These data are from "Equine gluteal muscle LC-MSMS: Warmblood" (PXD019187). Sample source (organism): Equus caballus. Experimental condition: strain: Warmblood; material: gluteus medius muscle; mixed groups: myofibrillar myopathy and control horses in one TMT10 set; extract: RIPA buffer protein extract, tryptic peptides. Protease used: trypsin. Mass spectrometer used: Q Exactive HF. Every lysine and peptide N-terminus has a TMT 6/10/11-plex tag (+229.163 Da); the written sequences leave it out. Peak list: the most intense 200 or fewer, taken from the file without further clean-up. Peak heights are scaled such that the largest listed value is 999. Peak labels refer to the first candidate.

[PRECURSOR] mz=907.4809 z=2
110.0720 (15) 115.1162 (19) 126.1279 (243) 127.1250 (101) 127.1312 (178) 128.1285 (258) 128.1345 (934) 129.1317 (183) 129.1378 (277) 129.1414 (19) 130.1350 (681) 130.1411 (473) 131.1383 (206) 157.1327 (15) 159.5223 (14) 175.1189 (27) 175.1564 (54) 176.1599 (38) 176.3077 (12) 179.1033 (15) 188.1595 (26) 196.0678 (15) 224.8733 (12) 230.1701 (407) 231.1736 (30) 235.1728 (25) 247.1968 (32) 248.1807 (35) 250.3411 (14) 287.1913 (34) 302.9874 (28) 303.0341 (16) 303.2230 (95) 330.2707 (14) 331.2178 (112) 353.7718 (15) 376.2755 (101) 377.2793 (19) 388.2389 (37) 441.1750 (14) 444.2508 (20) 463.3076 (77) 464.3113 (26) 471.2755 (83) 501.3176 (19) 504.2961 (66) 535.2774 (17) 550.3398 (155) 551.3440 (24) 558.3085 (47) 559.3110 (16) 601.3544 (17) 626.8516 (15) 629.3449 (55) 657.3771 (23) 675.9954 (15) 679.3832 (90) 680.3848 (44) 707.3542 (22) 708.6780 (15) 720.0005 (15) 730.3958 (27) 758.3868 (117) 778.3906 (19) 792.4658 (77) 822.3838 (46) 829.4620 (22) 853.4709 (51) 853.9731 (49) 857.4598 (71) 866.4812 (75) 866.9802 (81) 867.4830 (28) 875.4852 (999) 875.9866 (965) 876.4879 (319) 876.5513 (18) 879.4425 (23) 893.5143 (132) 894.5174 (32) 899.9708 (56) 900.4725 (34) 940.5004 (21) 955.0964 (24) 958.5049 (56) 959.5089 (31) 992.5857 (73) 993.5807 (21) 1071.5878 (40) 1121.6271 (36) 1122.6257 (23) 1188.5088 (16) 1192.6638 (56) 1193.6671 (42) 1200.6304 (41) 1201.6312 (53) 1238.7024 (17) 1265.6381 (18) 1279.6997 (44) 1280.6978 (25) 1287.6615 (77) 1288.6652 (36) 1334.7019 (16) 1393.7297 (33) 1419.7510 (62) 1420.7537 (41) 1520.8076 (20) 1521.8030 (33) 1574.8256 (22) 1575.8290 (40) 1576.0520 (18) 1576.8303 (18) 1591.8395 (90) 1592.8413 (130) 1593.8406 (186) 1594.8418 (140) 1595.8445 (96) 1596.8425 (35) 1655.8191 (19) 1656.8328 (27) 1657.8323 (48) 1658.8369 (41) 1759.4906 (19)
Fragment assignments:
  126.1279 reporter ion
  127.1250 reporter ion
  127.1312 reporter ion
  128.1285 reporter ion
  128.1345 reporter ion
  129.1317 reporter ion
  129.1378 reporter ion
  129.1414 reporter ion
  130.1350 reporter ion
  130.1411 reporter ion
  131.1383 reporter ion
  230.1701 cleaved tag
  231.1736 cleaved tag 13C
  303.2230 a1
  331.2178 b1
  376.2755 y1
  377.2793 y1 13C
  388.2389 b2
  463.3076 y2
  464.3113 y2 13C
  471.2755 b3-64
  535.2774 b3
  550.3398 y3
  551.3440 y3 13C
  558.3085 b4-64
  559.3110 b4-64 13C
  629.3449 b5-64
  679.3832 y4
  680.3848 y4 13C
  758.3868 b6-64
  792.4658 y5
  822.3838 b6
  857.4598 b7-64
  875.4852 p-64^2
  875.9866 p-64^2 13C
  876.4879 p-64^2 13C2
  893.5143 y6
  894.5174 y6 13C
  958.5049 b8-64
  959.5089 b8-64 13C
  992.5857 y7
  993.5807 y7 13C
  1071.5878 b9-64
  1121.6271 y8
  1122.6257 y8 13C
  1192.6638 y9
  1193.6671 y9 13C
  1200.6304 b10-64
  1201.6312 b10-64 13C
  1279.6997 y10
  1280.6978 y10 13C
  1287.6615 b11-64
  1288.6652 b11-64 13C
  1419.7510 y12-64
  1420.7537 y12-64 13C
Top candidate: TGM[Oxidation]SAEVTIESSK - confident, 99%
Chemical formula: C70[13C]8H134N16[15N]2O28S; Backbone bonds with an ion: 12 of 12; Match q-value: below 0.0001; Source protein: Alpha-2-macroglobulin (A2M, F6RI47); Location: 1275-1287; Observed mass: 1812.947 Da; Order taken from the database: none